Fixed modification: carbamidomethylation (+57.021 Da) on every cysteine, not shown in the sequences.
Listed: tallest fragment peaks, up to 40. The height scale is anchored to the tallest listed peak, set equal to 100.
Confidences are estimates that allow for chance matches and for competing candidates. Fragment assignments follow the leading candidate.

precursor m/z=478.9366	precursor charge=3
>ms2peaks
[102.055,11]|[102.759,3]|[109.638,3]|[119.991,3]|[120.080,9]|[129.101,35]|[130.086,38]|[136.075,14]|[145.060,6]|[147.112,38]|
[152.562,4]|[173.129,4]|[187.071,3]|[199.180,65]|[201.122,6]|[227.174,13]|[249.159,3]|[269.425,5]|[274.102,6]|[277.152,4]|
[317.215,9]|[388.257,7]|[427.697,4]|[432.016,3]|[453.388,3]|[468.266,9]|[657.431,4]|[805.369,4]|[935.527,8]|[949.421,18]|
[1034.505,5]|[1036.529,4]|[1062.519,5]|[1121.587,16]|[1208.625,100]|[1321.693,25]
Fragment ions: 102.055 imm(E), 129.101 y1-H2O, 130.086 y1-NH3, 136.075 imm(Y), 145.060 int SG, 147.112 y1, 173.129 int LS-CO, 187.071 int GE, 199.180 a2, 201.122 int LS, 227.174 b2, 274.102 int SGE, 317.215 y3, 388.257 y4, 468.266 y8^2, 657.431 y6, 935.527 y8, 1121.587 y10, 1208.625 y11, 1321.693 y12
Best candidate: ILSGEYDRLAGLK
Probability correct: 99%
Theoretical neutral mass: 1433.7878 Da
Precursor error: +0.1 ppm
Stretches of unproven order: G4-E5, Y6-D7, R8-L9, G11-L12

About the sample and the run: The sample derives from Saccharomycopsis capsularis. Sample details: strain: NRRL Y-17639; genotype: wild type; material: cells; medium: YPD agar; time: vegetative growth, 3 days. The digesting enzyme was trypsin. Acquisition was done on Q Exactive. Fragment peaks have been charge-reduced to 1+ wherever their charge could be determined.